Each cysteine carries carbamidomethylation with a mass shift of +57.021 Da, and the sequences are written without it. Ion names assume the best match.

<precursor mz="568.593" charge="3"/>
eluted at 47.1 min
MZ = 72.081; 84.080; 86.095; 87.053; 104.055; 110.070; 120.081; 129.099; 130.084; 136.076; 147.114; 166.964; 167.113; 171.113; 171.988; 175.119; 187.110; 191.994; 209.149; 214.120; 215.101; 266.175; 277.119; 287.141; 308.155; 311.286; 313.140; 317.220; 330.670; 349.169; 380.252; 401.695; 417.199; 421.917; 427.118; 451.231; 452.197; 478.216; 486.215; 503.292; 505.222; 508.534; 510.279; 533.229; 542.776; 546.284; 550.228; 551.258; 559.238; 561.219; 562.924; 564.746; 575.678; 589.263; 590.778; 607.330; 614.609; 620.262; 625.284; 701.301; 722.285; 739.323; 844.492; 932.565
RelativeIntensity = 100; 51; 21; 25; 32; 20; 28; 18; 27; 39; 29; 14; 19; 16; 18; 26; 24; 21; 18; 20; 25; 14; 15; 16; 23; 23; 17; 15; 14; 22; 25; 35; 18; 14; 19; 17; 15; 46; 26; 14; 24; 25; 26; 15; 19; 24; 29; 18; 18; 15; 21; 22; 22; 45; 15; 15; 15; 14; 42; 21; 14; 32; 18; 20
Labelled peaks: 147.114 y1, 349.169 y3, 478.216 y4, 625.284 y5, 313.140 y5++, 739.323 y6, 589.263 b5, 401.695 b7++, 130.084 y1-NH3, 722.285 y6-NH3, 562.924 precursor-NH3+++, 72.081 immonium V, 84.080 immonium K-NH3, 104.055 immonium M, 120.081 immonium F, 136.076 immonium Y
Candidate: MKDVDVNYNFESDK 0.99
Mods: none; Share of listed intensity explained: 38%

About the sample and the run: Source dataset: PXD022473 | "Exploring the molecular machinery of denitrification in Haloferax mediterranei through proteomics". The sample originates from Haloferax mediterranei ATCC 33500. The digestion used trypsin. How were the ions fragmented? By CID.